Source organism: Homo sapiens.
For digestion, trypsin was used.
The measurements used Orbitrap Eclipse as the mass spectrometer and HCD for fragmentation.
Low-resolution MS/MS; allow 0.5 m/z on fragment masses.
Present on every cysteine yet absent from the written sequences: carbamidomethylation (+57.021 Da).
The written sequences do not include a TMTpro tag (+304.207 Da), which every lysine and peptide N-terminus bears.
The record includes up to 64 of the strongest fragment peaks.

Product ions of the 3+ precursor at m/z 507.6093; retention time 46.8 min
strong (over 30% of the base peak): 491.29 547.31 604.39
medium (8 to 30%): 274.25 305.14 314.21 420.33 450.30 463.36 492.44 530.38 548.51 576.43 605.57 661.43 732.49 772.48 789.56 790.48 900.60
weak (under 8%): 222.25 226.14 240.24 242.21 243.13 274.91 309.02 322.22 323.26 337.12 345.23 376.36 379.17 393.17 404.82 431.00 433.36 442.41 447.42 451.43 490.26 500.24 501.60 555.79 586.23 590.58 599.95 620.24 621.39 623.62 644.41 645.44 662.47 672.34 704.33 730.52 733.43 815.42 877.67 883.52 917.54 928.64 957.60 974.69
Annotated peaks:
m/z 491.29: b2
m/z 547.31: y5
m/z 604.39: b3
m/z 661.43: y6
m/z 732.49: b4
m/z 450.30: y4
m/z 420.33: b1
m/z 789.56: y7
m/z 576.43: a3
m/z 530.38: y5-NH3
m/z 274.25: y5^2
m/z 492.44: b2 isotope
m/z 605.57: b3 isotope
m/z 463.36: a2
m/z 790.48: y7 isotope
m/z 772.48: y7-NH3
m/z 305.14: y2-NH3
m/z 662.47: y6 isotope
m/z 917.54: y8
m/z 733.43: b4 isotope
m/z 957.60: b6-NH3
m/z 451.43: y4 isotope
m/z 322.22: y2
m/z 974.69: b6
Best match: DALQQNPGAFR
Confidence in the match: confident
Modified residues: only the fixed ones
Elemental formula: C60[13C]7H106N18[15N]2O20
Monoisotopic mass: 1519.8068 Da
Mass error: -0.5 ppm
Intensity explained: 72%
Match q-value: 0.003
Measured neutral mass: 1519.806 Da
Residues the ladder does not order: G8-A9, F10-R11